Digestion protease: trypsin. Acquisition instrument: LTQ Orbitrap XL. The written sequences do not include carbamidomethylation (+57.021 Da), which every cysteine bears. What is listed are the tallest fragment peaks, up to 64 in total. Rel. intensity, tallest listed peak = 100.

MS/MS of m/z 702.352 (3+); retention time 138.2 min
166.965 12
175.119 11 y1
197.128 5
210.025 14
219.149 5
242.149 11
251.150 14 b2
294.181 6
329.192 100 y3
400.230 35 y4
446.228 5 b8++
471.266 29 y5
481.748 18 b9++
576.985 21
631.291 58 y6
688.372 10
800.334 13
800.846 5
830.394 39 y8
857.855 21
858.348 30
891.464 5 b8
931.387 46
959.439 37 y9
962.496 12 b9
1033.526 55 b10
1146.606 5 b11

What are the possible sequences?
LHSLPIDDAALEQACAAPGR
Confidence in the match: near certain, 99%

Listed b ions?
b2, b8, b9, b10 and b11.

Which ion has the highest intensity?
The ion at m/z 329.192 is y3, corresponding to the last 3 residues (PGR), charge 1+.